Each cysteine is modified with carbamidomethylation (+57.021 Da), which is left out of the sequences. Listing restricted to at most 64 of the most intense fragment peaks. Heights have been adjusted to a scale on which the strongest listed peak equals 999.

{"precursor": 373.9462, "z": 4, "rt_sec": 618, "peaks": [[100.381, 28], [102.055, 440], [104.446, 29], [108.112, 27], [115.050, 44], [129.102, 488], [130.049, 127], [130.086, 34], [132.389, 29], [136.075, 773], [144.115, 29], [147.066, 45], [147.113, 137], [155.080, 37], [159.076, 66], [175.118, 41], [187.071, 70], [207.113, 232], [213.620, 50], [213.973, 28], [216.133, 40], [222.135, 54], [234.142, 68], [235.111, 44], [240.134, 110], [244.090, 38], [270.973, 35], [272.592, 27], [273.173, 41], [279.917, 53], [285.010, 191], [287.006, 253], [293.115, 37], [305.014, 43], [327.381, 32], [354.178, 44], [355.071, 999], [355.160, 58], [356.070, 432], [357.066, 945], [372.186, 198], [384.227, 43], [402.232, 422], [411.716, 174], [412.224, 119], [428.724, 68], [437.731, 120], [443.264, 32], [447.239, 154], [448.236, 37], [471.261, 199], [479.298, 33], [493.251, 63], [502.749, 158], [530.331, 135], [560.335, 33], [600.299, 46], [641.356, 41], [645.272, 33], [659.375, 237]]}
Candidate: KQDVEAYEKPASK
How sure: 99%
Other candidates: n/a
Chemical formula: C65H105N17O23
Monoisotopic mass: 1491.7569 Da
Mass error: -0.8 ppm
Share of listed intensity explained: 47%
Backbone bonds with an ion: 9 of 12
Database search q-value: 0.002
Protein match: Dihydrolipoyllysine-residue succinyltransferase component of 2-oxoglutarate dehydrogenase complex (odhB, P16263)
Organism: Bacillus subtilis
Precursor neutral mass: 1491.756 Da
Order not shown by the fragments: K1-D3, P10-A11
Interpreted peaks:
102.055	imm. E
129.102	y1-H2O
130.086	y1-NH3
136.075	imm. Y
147.113	y1
216.133	y2-H2O
234.142	y2
240.134	b2-NH3
354.178	b3-H2O
355.160	b3-NH3
372.186	b3
384.227	y4-H2O
402.232	y4
411.716	y7 2+
443.264	a4
447.239	y8 2+
471.261	b4
502.749	y9-H2O 2+
530.331	y5
600.299	b5
641.356	y6-H2O
659.375	y6

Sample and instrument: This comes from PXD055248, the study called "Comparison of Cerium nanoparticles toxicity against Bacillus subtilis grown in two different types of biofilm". Sample: Bacillus subtilis. Experimental condition: strain: NCIB3610. The proteins underwent trypsin digestion. MS instrument: Q Exactive.